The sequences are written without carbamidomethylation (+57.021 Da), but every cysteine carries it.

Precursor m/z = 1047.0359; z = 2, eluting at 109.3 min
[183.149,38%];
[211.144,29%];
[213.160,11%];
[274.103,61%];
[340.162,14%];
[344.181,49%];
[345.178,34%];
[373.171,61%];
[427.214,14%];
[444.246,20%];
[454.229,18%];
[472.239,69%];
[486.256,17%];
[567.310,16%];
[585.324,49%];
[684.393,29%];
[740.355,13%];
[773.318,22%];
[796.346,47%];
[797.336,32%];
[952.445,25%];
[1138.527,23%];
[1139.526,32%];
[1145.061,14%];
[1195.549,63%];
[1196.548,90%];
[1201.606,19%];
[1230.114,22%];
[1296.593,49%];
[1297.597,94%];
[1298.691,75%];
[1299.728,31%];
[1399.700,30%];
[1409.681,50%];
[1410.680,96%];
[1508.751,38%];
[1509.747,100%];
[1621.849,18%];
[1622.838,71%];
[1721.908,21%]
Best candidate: TGDVVIVLTGWRPGSGYTNT [0.99]
Molecular formula: C93H145N25O30; Monoisotopic mass: 2092.0589 Da; Mass error: -0.8 ppm; Intensity explained: 48%; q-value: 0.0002; Observed mass: 2092.057 Da; Residues whose order the peaks leave open: T1-D3, P13-T20
Interpreted peaks:
[183.149,38%] (unknown);
[211.144,29%] (unknown);
[213.160,11%] (unknown);
[274.103,61%] (b3);
[340.162,14%] (unknown);
[344.181,49%] (unknown);
[345.178,34%] (a4);
[373.171,61%] (b4);
[427.214,14%] (unknown);
[444.246,20%] (a5);
[454.229,18%] (b5-H2O);
[472.239,69%] (b5);
[486.256,17%] (unknown);
[567.310,16%] (b6-H2O);
[585.324,49%] (b6);
[684.393,29%] (b7);
[740.355,13%] (unknown);
[773.318,22%] (unknown);
[796.346,47%] (y8);
[797.336,32%] (unknown);
[952.445,25%] (y9);
[1138.527,23%] (y10);
[1139.526,32%] (y10 isotope);
[1145.061,14%] (unknown);
[1195.549,63%] (y11);
[1196.548,90%] (y11 isotope);
[1201.606,19%] (unknown);
[1230.114,22%] (unknown);
[1296.593,49%] (y12);
[1297.597,94%] (unknown);
[1298.691,75%] (unknown);
[1299.728,31%] (unknown);
[1399.700,30%] (unknown);
[1409.681,50%] (y13);
[1410.680,96%] (unknown);
[1508.751,38%] (y14);
[1509.747,100%] (unknown);
[1621.849,18%] (unknown);
[1622.838,71%] (unknown);
[1721.908,21%] (unknown)

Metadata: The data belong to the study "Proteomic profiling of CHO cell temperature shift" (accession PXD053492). The sample was sourced from Cricetulus griseus. The study asks how lowering culture temperature changes the proteome of a monoclonal antibody-producing CHO-K1 cell line. Shake-flask cultures were grown at 37 °C, and after 48 h some flasks were shifted to 31 °C while the others stayed at 37 °C. Cells were sampled for label-free LC-MS/MS proteomics. Cells were lysed in RIPA buffer with sonication, then digested with trypsin by semi-automated SP3. Peptides were separated by nano C18 reversed-phase LC with a 150 min gradient and analysed by Orbitrap DDA (top 20 HCD) in positive mode. Experimental condition: strain: CHO-K1 (monoclonal antibody producing); material: cells; medium: SFM-II; treatment: 37 °C (no shift). Cleavage enzyme: trypsin. Note that the data were acquired on Orbitrap Eclipse with HCD fragmentation.